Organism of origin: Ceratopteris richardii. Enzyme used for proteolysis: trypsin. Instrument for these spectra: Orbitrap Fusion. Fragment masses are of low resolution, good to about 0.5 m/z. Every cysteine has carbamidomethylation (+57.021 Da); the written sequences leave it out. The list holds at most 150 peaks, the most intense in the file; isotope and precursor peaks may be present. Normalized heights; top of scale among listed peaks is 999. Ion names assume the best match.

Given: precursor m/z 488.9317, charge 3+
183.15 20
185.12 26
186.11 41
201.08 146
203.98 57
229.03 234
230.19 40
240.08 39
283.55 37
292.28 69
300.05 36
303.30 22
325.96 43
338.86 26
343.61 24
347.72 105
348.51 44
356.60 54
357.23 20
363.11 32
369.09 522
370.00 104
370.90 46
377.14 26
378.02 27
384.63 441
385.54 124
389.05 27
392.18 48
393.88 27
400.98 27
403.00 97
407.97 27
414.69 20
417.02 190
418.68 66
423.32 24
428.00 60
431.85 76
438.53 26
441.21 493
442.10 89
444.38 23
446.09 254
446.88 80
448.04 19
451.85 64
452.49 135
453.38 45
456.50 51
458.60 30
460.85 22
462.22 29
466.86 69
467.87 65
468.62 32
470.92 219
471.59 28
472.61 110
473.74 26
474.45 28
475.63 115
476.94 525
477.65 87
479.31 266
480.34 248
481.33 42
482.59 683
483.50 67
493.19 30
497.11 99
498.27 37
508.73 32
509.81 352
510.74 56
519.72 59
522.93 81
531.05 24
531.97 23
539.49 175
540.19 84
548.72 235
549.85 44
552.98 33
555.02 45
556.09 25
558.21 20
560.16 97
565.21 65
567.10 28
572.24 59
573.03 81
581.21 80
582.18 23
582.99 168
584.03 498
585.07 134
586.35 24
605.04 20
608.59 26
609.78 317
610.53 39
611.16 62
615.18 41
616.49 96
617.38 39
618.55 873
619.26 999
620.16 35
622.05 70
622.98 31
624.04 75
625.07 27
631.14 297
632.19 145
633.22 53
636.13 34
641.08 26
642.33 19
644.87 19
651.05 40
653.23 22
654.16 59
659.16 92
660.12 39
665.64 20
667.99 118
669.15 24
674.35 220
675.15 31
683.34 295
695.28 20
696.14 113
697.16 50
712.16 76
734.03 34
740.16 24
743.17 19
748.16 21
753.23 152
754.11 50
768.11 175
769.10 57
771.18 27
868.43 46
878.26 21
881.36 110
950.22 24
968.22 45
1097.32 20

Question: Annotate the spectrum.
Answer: b7-H2O^2 (347.72), b4 (369.09), b4 13C (370.00), y4 (446.09), b10^2 (509.81), y10^2 (548.72), y6 (696.14), y7 (753.23), y7 13C (754.11)

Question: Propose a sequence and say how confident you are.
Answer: {"AIAIEVDGHLSPSR": "85%", "anything else": "15%"}

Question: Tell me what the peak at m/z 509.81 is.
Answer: The peak at m/z 509.81 is the ion b10^2, which here means the first 10 residues (AIAIEVDGHL), charge 2+.

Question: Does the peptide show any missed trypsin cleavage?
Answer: It has none.